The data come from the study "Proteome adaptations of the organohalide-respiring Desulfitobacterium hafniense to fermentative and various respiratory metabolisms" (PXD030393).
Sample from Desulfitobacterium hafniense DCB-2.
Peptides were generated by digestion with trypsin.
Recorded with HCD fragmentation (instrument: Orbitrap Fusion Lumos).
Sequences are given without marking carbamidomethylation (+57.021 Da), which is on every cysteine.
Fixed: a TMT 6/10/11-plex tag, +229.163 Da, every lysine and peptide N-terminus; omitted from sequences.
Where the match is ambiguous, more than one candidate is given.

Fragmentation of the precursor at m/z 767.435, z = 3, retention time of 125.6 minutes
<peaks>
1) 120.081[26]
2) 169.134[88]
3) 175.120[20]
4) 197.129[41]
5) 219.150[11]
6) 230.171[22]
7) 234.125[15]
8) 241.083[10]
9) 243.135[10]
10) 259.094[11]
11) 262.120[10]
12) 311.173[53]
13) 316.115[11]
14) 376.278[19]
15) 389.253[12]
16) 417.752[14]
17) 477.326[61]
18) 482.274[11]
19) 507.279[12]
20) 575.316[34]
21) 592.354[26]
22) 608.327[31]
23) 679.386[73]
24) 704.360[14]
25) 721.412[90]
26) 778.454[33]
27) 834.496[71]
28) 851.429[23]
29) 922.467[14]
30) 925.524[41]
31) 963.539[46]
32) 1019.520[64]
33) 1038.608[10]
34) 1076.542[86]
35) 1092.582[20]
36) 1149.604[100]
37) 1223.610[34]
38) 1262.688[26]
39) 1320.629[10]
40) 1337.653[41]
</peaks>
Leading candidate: NYTLLEEGLIFVSN[Deamidated]TK
Confidence: almost certain, 99%
Mods: deamidation on N14 | Formula: C100[13C]8H172N20[15N]2O32 | Calculated monoisotopic mass: 2299.2717 Da | Backbone bonds with an ion: 14 of 15 | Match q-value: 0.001 | Species: Desulfitobacterium hafniense | Measured neutral mass: 2299.283 Da
Identified fragments: 120.081 = F immonium | 230.171 = intact tag | 241.083 = int EE-H2O | 243.135 = int LE | 259.094 = int EE | 316.115 = int EEG | 376.278 = y1 | 477.326 = y2 | 507.279 = b2 | 592.354 = y3 | 608.327 = b3 | 679.386 = y4 | 721.412 = b4 | 778.454 = y5 | 834.496 = b5 | 925.524 = y6 | 963.539 = b6 | 1038.608 = y7 | 1092.582 = b7 | 1149.604 = b8 | 1262.688 = b9